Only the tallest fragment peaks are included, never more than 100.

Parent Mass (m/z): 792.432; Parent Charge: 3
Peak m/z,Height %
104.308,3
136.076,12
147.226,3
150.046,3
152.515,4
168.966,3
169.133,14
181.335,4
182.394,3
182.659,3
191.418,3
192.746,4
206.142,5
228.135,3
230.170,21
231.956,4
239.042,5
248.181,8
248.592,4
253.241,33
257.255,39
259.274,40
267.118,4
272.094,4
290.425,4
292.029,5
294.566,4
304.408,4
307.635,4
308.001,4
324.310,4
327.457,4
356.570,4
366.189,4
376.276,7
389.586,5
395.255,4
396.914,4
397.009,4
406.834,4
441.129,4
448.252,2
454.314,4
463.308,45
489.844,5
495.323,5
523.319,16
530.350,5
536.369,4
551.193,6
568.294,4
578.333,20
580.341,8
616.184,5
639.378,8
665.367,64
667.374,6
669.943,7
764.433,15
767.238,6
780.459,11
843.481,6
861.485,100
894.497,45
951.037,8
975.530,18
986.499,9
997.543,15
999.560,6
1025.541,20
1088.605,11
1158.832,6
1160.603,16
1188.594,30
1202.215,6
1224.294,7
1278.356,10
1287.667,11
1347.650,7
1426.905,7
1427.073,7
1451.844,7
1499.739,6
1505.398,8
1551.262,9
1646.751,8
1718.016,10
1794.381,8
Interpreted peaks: 136.076: imm. Y | 228.135: LN internal | 230.170: intact tag | 376.276: y1 | 463.308: y2 | 495.323: a3 | 523.319: b3 | 578.333: y3 | 580.341: b4 | 639.378: a5 | 665.367: y4 | 667.374: b5 | 764.433: y5 | 780.459: b6 | 843.481: y6-H2O | 861.485: y6 | 894.497: b7 | 975.530: y7 | 986.499: y16-H2O^2 | 997.543: a8 | 1025.541: b8 | 1088.605: y8 | 1160.603: a9 | 1188.594: b9 | 1287.667: b10
Proposed peptide: [+229.1629]-VGHGSLNMYVLNPVSDSK[+229.1629]
Match probability: 0.99
Other candidates: n/a
Modifications: a TMT 6/10/11-plex tag on the N-terminus and a TMT 6/10/11-plex tag on K18
Calculated mass: 2374.2721 Da
Matched intensity: 55%
Precursor neutral mass: 2374.274 Da

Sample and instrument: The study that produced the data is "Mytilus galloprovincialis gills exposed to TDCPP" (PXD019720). Organism of origin: Mytilus galloprovincialis. Conditions of this sample: run type: fraction series; material: gills; mixed conditions: control, solvent control (acetone) and TDCPP 10 µg/L at 7 and 28 days; extract: high pH reversed-phase peptide fraction; fraction: fraction 8. The enzyme used for digestion was trypsin. The spectra were recorded on LTQ Orbitrap Elite.